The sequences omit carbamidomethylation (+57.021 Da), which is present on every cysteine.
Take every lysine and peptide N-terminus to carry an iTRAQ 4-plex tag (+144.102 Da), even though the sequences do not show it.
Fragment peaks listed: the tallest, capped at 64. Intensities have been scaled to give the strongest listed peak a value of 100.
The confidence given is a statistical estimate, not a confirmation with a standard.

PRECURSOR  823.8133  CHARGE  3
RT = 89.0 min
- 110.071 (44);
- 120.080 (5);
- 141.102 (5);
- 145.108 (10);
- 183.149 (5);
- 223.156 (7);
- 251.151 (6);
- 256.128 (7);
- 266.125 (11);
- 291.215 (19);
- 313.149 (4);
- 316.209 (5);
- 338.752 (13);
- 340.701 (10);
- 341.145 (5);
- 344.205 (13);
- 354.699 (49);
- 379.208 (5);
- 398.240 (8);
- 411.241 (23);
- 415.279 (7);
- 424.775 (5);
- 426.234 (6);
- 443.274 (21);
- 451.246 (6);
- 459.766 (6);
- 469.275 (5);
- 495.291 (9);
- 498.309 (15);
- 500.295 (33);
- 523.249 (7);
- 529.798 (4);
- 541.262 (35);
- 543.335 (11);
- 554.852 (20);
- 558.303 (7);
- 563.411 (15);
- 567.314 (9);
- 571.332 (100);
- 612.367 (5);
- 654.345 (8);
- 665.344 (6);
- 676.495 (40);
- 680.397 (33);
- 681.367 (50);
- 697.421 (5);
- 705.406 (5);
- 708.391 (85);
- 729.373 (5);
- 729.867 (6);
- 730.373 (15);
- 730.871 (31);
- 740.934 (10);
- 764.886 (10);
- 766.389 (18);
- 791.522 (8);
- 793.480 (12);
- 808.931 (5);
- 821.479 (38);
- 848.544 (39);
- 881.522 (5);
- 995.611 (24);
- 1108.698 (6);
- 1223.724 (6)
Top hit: AGAVGAHLPASGLDIFGDLKK (prob. 0.99)
Error: +2.6 ppm
Matched intensity: 85%
Protein match: Signal peptidase complex catalytic subunit SEC11C (SEC11C, Q9BY50)
Residues: 4-24
Species: Homo sapiens
Precursor neutral mass: 2468.418 Da
Matched peaks: b6 571.332, b7 708.391, b14++ 681.367, b7++ 354.699, imm. H 110.071, y3 676.495, y5 848.544, b8 821.479, PASGLD internal 541.262, b5 500.295, a7 680.397, y6 995.611, b8++ 411.241, b4 443.274, y7++ 554.852, y1 291.215, y2 563.411, y6++ 498.309, y3++ 338.752, b3 344.205, a8 793.480, GAH internal 266.125, a6 543.335, tag ion 145.108, y11++ 740.934, b10++ 495.291, b12++ 567.314, y4 791.522, PAS internal 256.128, b12-H2O++ 558.303, HL-CO internal 223.156, a4 415.279, PASGL internal 426.234, HL internal 251.151, y8 1223.724, y7 1108.698, b9++ 459.766, y8++ 612.367, imm. F 120.080, y10++ 697.421, GAHL internal 379.208, y5++ 424.775, y14++ 881.522, a3 316.209, b11-H2O++ 529.798, PASG internal 313.149

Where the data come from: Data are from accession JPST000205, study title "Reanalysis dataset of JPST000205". Sampled organism(s): Homo sapiens. Quantitative proteomics comparing a metastatic clone of the colorectal cancer cell line HCT116 with its non-metastatic parent clone. Samples were iTRAQ 4-plex labelled (metastatic: 116/117. Experimental condition: strain: HCT116; material: cells; health: colorectal cancer; itraq mix: metastatic clone (116, 117) vs non-metastatic parent clone (114, 115). The sample was digested using trypsin. For these measurements the instrument was LTQ Orbitrap Velos.